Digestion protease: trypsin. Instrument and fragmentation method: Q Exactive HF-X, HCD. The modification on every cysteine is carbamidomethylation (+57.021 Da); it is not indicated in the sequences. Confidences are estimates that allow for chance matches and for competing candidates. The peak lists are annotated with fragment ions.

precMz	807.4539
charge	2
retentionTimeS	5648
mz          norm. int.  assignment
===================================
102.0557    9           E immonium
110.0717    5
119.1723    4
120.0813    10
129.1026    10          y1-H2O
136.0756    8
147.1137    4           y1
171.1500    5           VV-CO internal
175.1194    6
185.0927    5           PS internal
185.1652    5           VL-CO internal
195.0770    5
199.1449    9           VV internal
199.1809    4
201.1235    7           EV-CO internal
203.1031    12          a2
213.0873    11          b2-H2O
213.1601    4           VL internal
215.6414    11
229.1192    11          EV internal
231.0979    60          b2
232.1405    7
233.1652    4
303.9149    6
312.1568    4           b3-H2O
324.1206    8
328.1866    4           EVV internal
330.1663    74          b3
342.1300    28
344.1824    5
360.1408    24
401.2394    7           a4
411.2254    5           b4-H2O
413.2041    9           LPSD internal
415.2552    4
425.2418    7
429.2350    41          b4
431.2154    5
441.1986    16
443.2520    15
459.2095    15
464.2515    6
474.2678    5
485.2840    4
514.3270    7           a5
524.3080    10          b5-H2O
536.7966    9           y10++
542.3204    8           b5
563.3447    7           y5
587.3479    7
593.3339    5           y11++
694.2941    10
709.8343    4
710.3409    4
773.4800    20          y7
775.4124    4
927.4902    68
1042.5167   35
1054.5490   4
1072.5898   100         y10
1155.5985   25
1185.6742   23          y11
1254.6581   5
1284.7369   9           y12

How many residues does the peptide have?
Residues: 15.

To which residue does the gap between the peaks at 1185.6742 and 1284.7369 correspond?
The gap equals 99.0627 and corresponds to valine (V), which has a residue mass of 99.0684.

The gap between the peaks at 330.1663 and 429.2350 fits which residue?
A gap of 99.0687 fits valine (V), residue mass 99.0684.

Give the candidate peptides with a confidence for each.
TEVVLPSDPITTLTK (99%)

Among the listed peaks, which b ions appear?
b2, b3, b4 and b5.

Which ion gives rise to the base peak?
m/z 1072.5898, ion y10, the last 10 residues (PSDPITTLTK), charge 1+.

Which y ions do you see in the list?
y1, y5, y7, y10, y11 and y12.